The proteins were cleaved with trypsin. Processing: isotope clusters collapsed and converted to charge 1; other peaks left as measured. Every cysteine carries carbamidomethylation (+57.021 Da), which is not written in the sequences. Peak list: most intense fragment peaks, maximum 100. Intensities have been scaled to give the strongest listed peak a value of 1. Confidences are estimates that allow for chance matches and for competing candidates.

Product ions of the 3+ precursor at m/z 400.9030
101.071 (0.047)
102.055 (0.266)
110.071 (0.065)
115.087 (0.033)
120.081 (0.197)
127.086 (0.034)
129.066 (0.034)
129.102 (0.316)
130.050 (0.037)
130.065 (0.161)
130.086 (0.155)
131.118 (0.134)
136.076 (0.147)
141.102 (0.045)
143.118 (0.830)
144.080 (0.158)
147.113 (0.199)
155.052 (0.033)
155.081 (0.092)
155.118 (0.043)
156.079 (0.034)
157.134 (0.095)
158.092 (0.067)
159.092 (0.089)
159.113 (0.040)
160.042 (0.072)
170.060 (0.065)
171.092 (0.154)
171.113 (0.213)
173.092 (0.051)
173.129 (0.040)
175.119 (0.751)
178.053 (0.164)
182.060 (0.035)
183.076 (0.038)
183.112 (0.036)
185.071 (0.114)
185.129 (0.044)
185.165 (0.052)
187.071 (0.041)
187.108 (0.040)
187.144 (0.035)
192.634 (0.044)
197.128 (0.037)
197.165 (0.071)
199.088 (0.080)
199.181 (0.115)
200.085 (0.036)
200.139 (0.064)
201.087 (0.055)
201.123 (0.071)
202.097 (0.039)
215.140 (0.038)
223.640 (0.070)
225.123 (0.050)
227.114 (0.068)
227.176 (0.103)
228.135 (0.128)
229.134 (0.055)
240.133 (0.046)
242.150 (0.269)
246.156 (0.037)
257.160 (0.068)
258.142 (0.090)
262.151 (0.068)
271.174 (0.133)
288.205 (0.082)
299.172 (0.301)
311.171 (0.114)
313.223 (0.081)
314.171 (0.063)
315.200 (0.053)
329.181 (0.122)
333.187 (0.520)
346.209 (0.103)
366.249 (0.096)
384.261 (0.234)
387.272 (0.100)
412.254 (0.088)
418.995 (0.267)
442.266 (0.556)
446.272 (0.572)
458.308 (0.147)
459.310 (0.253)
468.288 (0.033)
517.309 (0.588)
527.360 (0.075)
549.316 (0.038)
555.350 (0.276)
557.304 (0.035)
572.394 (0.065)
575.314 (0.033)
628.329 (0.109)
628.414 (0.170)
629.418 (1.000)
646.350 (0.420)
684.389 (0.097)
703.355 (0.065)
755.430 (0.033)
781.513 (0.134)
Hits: {"KAELIEALSRA": "99%"}
Modified residues: none; Molecular formula: C52H93N15O17; Monoisotopic mass: 1199.6874 Da; Error: -0.2 ppm; Explained intensity: 28%; Bond coverage: 8 of 10
Annotation: imm E (102.055) | y3-H2O²⁺ (158.092) | b2-NH3 (183.112) | b2 (200.139) | y4²⁺ (223.640) | y2 (246.156) | b3-H2O (311.171) | int. AEL (314.171) | b3 (329.181) | y3 (333.187) | b4 (442.266) | y4 (446.272) | y5 (517.309) | b5 (555.350) | y6 (646.350) | b6 (684.389) | b7 (755.430)